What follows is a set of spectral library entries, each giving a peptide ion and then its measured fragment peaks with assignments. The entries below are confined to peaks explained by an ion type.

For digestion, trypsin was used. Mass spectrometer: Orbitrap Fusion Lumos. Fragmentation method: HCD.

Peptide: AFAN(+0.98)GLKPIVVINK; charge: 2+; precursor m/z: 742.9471
120.08/57 "immonium F"
129.10/100 "y(1)-H2O"
130.09/19 "y(1)-NH3"
143.12/11 "internal GL-CO"
147.11/36 "y(1)"
171.11/10 "internal GL"
183.15/8 "internal PI-CO"
191.12/89 "a(2)"
211.14/9 "internal PI"
219.11/76 "b(2)"
228.13/13 "internal IN"
243.15/10 "y(2)-H2O"
244.13/27 "y(2)-NH3"
261.16/96 "y(2)"
290.15/17 "b(3)"
310.21/21 "internal PIV"
374.24/41 "y(3)"
409.28/27 "internal PIVV"
438.31/10 "internal KPIV"
462.20/10 "b(5)"
473.31/22 "y(4)"
522.37/14 "internal PIVVI"
540.86/20 "y(10)²⁺"
547.29/13 "a(6)"
572.38/9 "y(5)"
575.28/15 "b(6)"
598.38/42 "y(11)²⁺"
633.89/46 "y(12)²⁺"
703.38/13 "b(7)"
707.43/14 "y(13)²⁺"
765.50/8 "y(7)-NH3"
782.52/80 "y(7)"
910.61/23 "y(8)"
913.52/15 "b(9)"
1012.59/37 "b(10)"
1023.71/9 "y(9)"
1080.73/12 "y(10)"
1111.66/48 "b(11)"
1195.75/36 "y(11)"
1224.74/17 "b(12)"
1266.78/30 "y(12)"
Confidence: 99%